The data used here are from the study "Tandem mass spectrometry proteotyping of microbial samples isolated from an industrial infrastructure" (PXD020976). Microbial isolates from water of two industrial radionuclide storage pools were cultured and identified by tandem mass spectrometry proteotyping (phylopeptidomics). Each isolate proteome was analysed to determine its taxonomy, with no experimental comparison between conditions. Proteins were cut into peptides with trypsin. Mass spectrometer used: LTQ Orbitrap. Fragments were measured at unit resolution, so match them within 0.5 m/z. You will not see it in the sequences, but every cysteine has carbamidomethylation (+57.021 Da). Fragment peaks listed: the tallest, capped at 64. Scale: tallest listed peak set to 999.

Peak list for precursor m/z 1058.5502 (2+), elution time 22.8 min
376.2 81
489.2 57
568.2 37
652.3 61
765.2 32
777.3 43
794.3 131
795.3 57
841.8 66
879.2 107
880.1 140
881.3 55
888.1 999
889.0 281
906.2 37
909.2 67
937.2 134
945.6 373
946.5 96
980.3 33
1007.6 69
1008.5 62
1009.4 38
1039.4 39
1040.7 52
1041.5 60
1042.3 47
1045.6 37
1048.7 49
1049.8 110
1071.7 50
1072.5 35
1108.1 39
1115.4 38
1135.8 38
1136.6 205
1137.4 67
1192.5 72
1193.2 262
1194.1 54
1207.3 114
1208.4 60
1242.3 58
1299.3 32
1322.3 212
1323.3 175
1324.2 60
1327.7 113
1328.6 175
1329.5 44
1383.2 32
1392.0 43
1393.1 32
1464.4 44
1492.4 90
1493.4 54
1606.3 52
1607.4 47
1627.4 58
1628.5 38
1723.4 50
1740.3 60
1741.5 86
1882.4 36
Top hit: LIDPANGIDAQQDLYIAASK
Confidence: 99%
Other contenders: -
PTMs: none
Calculated monoisotopic mass: 2115.0848 Da
Precursor error: +0.5 ppm
Backbone bonds with an ion: 13 of 19
Observed mass: 2115.086 Da
Order taken from the database: P4-A5, G7-I8, A17-K20
Matched peaks:
376.2  y4
489.2  y5
765.2  y7
777.3  b8-NH3
794.3  b8
795.3  b8 13C
880.1  y8
888.1  y17^2+
909.2  b9
945.6  y18^2+
980.3  b10
1108.1  b11
1136.6  y10
1137.4  y10 13C
1207.3  y11
1322.3  y12
1323.3  y12 13C
1464.4  b14
1492.4  y14
1493.4  y14 13C
1606.3  y15
1607.4  y15 13C
1627.4  b15
1628.5  b15 13C